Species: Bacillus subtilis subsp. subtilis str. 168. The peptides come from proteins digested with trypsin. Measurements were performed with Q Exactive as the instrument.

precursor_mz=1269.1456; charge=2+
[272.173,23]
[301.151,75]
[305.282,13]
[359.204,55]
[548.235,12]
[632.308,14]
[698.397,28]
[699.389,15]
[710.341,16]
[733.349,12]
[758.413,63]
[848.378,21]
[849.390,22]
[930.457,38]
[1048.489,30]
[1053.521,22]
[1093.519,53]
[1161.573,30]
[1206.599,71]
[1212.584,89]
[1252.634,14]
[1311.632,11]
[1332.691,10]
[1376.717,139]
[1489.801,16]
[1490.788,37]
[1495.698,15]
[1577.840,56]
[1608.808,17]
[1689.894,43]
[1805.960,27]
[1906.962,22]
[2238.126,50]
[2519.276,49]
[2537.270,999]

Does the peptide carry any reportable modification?
None to report.

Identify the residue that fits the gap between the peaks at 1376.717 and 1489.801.
Spacing 113.084 -> leucine or isoleucine (L/I), residue mass 113.084.

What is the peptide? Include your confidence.
KGDPYATDSLLGLLYGDQSAISPR - very high, 99%

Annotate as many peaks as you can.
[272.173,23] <y2+>
[301.151,75] <b3+>
[305.282,13] <?>
[359.204,55] <y3+>
[548.235,12] <internal-PYATD>
[632.308,14] <b6+>
[698.397,28] <?>
[699.389,15] <?>
[710.341,16] <?>
[733.349,12] <b7+>
[758.413,63] <y7+>
[848.378,21] <b8+>
[849.390,22] <?>
[930.457,38] <y9+>
[1048.489,30] <b10+>
[1053.521,22] <?>
[1093.519,53] <y10+>
[1161.573,30] <b11+>
[1206.599,71] <y11+>
[1212.584,89] <?>
[1252.634,14] <?>
[1311.632,11] <?>
[1332.691,10] <?>
[1376.717,139] <y13+>
[1489.801,16] <y14+>
[1490.788,37] <?>
[1495.698,15] <?>
[1577.840,56] <?>
[1608.808,17] <?>
[1689.894,43] <y16+>
[1805.960,27] <?>
[1906.962,22] <?>
[2238.126,50] <?>
[2519.276,49] <?>
[2537.270,999] <p+>

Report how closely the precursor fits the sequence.
Using the theoretical m/z of 1269.1477, one obtains an error of -1.7 ppm.

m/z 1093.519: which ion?
The identity of the m/z 1093.519 peak is y10+: the last 10 residues (YGDQSAISPR), charge 1+.